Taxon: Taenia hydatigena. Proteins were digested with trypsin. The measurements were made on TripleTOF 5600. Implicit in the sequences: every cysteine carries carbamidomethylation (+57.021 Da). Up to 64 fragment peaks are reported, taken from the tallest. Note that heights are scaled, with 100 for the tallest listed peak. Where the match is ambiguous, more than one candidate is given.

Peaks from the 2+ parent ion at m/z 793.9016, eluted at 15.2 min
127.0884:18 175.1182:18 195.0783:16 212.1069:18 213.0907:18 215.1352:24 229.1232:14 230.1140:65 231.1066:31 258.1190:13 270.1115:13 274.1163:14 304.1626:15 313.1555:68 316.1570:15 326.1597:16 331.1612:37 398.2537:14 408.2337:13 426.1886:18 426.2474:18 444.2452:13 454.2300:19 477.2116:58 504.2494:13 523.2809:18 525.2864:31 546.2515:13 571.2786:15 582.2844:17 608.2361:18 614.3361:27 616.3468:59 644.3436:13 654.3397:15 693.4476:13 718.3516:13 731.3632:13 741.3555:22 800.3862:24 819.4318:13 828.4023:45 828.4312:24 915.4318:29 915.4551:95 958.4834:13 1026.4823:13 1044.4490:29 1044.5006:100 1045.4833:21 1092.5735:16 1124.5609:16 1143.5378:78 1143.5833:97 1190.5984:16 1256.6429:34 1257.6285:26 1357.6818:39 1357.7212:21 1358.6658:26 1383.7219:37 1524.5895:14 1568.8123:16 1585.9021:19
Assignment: TQTIVESPDLQAER 99%
Modified residues: none
Formula: C66H111N19O26
Monoisotopic mass: 1585.7948 Da
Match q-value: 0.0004
Protein match: Coiled-coil domain-containing protein 25 (TcWFU_010122, A0ABR4Q277)
Stretches of unproven order: T1-Q2, L10-A12
Explained peaks:
y1	175.1182
b2-H2O	212.1069
b2-NH3	213.0907
b2	230.1140
y2	304.1626
b3-H2O	313.1555
b3	331.1612
b4	444.2452
internal PDLQ	454.2300
y5	616.3468
b6-H2O	654.3397
y6	731.3632
y7	828.4312
y8	915.4551
y9-H2O	1026.4823
y9	1044.5006
y10	1143.5833
y11	1256.6429
y12	1357.6818